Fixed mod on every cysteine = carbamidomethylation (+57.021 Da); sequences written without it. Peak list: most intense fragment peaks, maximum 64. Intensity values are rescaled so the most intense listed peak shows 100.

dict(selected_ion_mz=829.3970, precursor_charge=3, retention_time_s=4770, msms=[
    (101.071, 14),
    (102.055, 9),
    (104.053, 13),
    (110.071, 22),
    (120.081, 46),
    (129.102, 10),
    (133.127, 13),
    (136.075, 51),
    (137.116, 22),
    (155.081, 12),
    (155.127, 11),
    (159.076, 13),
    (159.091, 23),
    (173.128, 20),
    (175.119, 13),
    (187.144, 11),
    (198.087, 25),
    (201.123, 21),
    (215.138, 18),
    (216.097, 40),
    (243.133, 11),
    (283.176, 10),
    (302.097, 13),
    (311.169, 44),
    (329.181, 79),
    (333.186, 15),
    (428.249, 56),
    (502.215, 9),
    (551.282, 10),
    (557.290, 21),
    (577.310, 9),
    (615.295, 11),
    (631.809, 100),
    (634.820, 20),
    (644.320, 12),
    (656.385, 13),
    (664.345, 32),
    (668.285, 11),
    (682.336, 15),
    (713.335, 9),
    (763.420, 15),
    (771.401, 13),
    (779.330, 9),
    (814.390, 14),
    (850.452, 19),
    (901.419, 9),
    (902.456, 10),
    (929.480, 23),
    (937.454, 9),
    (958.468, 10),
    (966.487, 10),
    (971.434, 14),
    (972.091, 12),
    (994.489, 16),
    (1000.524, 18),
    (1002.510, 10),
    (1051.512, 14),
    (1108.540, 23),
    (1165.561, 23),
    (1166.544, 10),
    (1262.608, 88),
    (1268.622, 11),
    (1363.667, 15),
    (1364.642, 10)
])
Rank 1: [+43.0058]-ATLVESSTSGFTPGGGGSSVSMIASR
Conf.: 99%
PTMs: carbamylation on the N-terminus; Chemical formula: C102H168N30O40S; Mass error: -2.5 ppm; Backbone bonds with an ion: 17 of 25; Taxon: Homo sapiens; Observed mass: 2485.169 Da; Residues the ladder does not order: A1-T2, S7-F11, G17-S18, M22-I23, A24-S25
Fragment ions:
* 102.055 = immonium E
* 104.053 = immonium M
* 120.081 = immonium F
* 155.081 = int PG
* 159.076 = int AS
* 175.119 = y1
* 187.144 = int TL-CO
* 198.087 = b2-H2O
* 215.138 = int TL
* 216.097 = b2
* 311.169 = b3-H2O
* 329.181 = b3
* 333.186 = y3
* 428.249 = b4
* 557.290 = b5
* 577.310 = y5
* 631.809 = y14++
* 644.320 = b6
* 664.345 = y6
* 682.336 = y15++
* 713.335 = b7-H2O
* 763.420 = y7
* 814.390 = b8-H2O
* 850.452 = y8
* 901.419 = b9-H2O
* 994.489 = y10
* 1051.512 = y11
* 1108.540 = y12
* 1165.561 = y13
* 1262.608 = y14
* 1363.667 = y15

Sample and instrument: Species: Homo sapiens. The sample: extract: whole proteome; method: triplex SILAC (light/medium/heavy), basic reversed-phase fractionation, Q Exactive; silac mix: light lenalidomide 1 uM, medium lenalidomide 10 uM, heavy DMSO; fraction: 12. enzyme=trypsin. The fragmentation method was HCD.